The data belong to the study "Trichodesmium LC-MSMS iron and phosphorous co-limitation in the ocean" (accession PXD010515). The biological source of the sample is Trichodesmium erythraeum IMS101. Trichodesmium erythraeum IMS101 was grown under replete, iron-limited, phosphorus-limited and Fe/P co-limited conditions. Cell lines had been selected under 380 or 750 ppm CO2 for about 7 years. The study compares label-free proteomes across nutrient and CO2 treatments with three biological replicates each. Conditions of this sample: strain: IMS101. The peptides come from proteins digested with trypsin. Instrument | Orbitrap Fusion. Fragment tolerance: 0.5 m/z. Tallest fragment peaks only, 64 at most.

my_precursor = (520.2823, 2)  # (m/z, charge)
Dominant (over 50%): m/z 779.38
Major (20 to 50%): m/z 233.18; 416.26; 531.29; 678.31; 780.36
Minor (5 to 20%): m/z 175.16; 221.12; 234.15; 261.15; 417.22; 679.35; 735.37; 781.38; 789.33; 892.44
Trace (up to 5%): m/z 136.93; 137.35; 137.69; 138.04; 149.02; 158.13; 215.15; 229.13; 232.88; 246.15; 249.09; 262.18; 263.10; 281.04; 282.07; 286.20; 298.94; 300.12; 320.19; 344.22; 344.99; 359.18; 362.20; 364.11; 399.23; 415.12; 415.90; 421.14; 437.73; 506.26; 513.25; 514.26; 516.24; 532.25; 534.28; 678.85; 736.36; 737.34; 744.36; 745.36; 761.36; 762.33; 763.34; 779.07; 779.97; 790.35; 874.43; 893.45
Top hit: FITFDGLAR (firm, 99%)
Modified residues: none
Formula: C49H74N12O13
Precursor mass error: +0.2 ppm
Intensity explained: 67%
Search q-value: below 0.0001
Protein: UDP-glucose 4-epimerase (Tery_4630, Q10VX2)
Location: 212-220
Protein's organism: Trichodesmium erythraeum
Order not shown by the fragments: G6-A8
Explained peaks:
779.38 → y7
233.18 → a2
416.26 → y4
678.31 → y6
531.29 → y5
417.22 → y4+i
261.15 → b2
175.16 → y1
892.44 → y8
532.25 → y5+i
762.33 → y7-NH3
229.13 → y2-NH3
761.36 → y7-H2O
893.45 → y8+i
344.22 → b3-H2O
362.20 → b3
399.23 → y4-NH3
514.26 → y5-NH3
763.34 → y7-NH3+i